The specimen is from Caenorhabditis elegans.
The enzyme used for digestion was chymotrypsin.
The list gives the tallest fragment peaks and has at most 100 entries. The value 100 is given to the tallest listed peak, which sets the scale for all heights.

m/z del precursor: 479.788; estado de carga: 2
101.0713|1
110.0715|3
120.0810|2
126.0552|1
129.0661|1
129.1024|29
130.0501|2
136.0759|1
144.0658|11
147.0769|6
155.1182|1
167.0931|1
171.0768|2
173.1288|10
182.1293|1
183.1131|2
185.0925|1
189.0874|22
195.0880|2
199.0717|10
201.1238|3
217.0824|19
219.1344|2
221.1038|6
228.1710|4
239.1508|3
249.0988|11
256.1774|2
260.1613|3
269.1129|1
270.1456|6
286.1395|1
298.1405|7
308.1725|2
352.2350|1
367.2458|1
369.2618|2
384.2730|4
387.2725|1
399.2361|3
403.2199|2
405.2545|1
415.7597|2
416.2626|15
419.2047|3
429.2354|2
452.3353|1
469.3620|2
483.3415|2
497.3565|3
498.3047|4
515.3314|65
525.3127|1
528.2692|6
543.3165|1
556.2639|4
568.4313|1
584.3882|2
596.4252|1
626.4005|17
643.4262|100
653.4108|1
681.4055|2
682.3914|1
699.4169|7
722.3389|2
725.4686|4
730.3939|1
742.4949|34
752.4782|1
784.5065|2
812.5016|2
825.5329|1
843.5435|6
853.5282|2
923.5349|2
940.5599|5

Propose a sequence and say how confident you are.
1. DTVKVRIQ | 0.99

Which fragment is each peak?
147.0769 y1 +Q, 260.1613 y2 +I, 416.2626 y3 +R, 515.3314 y4 +V, 643.4262 y5 +K, 742.4949 y6 +V, 843.5435 y7 +T, 217.0824 b2 +DT, 543.3165 b5 +VKV, 699.4169 b6 +R, 812.5016 b7 +I, 129.0661 y1-H2O, 130.0501 y1-NH3, 399.2361 y3-NH3, 498.3047 y4-NH3, 626.4005 y5-NH3, 725.4686 y6-NH3, 825.5329 y7-H2O, 199.0717 b2-H2O, 298.1405 b3-H2O, 681.4055 b6-H2O, 682.3914 b6-NH3, 189.0874 a2, 784.5065 a7, 173.1288 internal TV-CO, 183.1131 internal TV-H2O, 201.1238 internal TV, 228.1710 internal VK, 256.1774 internal VR, 369.2618 internal VRI, 384.2730 internal KVR, 483.3415 internal VKVR, 497.3565 internal KVRI, 101.0713 Imm-Q

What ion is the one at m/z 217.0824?
m/z 217.0824 corresponds to b2, i.e. the first 2 residues (DT), charge 1+.

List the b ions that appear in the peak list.
b2, b5, b6 and b7.